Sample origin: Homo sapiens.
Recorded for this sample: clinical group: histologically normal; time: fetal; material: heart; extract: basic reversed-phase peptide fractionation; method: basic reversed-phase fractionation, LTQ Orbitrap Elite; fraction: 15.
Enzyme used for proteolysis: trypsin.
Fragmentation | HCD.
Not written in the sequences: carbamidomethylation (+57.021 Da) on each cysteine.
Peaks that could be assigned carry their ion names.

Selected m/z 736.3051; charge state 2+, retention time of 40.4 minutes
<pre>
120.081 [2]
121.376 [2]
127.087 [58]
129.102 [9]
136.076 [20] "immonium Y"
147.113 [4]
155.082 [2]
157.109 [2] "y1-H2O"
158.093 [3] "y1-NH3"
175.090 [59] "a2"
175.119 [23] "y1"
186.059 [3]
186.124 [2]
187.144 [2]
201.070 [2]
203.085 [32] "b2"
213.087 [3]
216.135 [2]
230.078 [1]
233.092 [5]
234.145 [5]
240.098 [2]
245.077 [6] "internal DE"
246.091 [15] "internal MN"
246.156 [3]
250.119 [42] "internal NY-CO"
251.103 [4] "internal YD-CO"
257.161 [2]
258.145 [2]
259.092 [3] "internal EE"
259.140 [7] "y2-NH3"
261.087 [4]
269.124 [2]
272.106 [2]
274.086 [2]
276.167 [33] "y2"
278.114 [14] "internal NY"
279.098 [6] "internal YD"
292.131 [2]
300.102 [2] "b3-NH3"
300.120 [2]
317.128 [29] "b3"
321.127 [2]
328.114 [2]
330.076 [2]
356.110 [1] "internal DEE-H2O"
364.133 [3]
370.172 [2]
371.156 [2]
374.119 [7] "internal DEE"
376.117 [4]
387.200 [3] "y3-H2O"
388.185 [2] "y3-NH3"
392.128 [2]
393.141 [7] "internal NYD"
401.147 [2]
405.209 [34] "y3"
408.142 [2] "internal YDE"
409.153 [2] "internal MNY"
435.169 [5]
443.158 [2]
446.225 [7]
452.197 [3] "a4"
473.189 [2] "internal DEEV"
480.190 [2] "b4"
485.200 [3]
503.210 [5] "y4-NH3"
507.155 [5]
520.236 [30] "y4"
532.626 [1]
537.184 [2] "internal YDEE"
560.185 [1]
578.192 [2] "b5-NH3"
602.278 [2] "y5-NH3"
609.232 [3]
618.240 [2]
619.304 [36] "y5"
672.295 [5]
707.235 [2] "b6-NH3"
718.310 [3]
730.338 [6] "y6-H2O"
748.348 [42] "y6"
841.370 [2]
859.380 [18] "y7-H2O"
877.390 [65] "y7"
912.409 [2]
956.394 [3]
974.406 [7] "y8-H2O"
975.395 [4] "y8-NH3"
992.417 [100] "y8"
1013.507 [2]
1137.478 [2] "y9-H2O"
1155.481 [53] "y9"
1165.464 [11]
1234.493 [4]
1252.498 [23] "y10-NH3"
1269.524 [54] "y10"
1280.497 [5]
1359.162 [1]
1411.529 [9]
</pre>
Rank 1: AMNYDEEVDETR
How sure: secure
Mass error: +1.6 ppm; Protein match: Titin (TTN, Q8WZ42); Species: Homo sapiens; Neutral mass: 1470.596 Da; Order not shown by the fragments: A1-M2